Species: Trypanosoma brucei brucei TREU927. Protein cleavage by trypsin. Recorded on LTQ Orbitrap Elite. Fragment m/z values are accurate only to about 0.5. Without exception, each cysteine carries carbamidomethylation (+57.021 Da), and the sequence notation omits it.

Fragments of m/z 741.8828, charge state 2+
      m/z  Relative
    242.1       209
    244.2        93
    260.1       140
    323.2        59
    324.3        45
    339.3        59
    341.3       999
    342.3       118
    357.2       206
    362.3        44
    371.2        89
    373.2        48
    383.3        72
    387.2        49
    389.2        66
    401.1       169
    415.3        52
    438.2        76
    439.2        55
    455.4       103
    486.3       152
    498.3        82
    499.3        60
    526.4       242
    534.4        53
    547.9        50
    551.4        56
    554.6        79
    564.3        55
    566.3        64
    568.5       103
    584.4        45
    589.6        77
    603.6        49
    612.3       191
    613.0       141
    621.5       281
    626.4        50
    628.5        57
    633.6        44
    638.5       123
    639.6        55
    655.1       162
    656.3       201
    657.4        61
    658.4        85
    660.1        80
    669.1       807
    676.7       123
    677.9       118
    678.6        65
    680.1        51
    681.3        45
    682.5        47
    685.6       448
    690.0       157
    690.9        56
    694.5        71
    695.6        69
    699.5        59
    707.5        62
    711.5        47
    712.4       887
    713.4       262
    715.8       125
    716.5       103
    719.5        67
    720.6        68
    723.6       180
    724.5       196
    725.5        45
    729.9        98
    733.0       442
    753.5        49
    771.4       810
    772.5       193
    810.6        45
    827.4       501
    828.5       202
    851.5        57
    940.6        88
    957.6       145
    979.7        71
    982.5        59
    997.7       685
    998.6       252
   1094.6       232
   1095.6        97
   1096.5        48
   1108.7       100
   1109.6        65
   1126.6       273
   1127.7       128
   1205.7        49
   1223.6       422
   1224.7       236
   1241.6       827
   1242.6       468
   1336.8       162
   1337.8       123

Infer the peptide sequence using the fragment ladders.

With a charge of 2+, the precursor at m/z 741.8828 amounts to 1481.751 Da as a neutral molecule.

The y ions, taken from the C-terminus, build up from water plus a proton (19.018):
y2 260.1: +241.1 = a gap that may be K/Q + L/I (this step gives no order)
y3 389.2: +129.1 = E
y4 526.4: +137.2 = H
y5 712.4: +186.0 = W
y6 827.4: +115.0 = D
y7 940.6: +113.2 = L/I
y8 997.7: +57.1 = G
y9 1126.6: +128.9 = E
y10 1241.6: +115.0 = D
The last y ion falls 241.2 short of MH+, which corresponds to a gap that may be K/Q + L/I (this step gives no order)

b series, N-terminal end first, starting from the mass of a proton (1.007):
b2 242.1: +241.1 = a gap that may be K/Q + L/I (this step gives no order)
b3 357.2: +115.1 = D
b4 486.3: +129.1 = E
b6 656.3: +170.0 = a gap that may be A + V, or G + L/I (this step gives no order)
b7 771.4: +115.1 = D
b8 957.6: +186.2 = W
b9 1094.6: +137.0 = H
b10 1223.6: +129.0 = E
b11 1336.8: +113.2 = L/I
Subtracting water and the last b ion from MH+: 127.9 = K/Q

Together the steps give {241.1}DEGLDWHEL(K/Q), with each open stretch written as its mass. L = Leu or Ile.

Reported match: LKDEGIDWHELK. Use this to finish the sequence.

241.1 = LK (calculated 241.179)
Peptide mass: 1481.751 Da (calculated).

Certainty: firm
Assignments:
m/z 242.1: b2
m/z 260.1: y2
m/z 339.3: b3-H2O
m/z 357.2: b3
m/z 371.2: y3-H2O
m/z 389.2: y3
m/z 486.3: b4
m/z 526.4: y4
m/z 612.3: b10^2 or y10-H2O^2
m/z 621.5: y10^2
m/z 638.5: b6-H2O
m/z 639.6: b6-H2O+i
m/z 656.3: b6
m/z 657.4: b6+i
m/z 669.1: b11^2
m/z 685.6: y11^2
m/z 694.5: y5-H2O
m/z 712.4: y5
m/z 713.4: y5+i
m/z 733.0: p-H2O^2
m/z 753.5: b7-H2O
m/z 771.4: b7
m/z 772.5: b7+i
m/z 827.4: y6
m/z 828.5: y6+i
m/z 940.6: y7
m/z 957.6: b8
m/z 997.7: y8
m/z 998.6: y8+i
m/z 1094.6: b9
m/z 1095.6: b9+i
m/z 1126.6: y9
m/z 1127.7: y9+i
m/z 1205.7: b10-H2O
m/z 1223.6: b10
m/z 1224.7: b10+i
m/z 1241.6: y10
m/z 1242.6: y10+i
m/z 1336.8: b11
m/z 1337.8: b11+i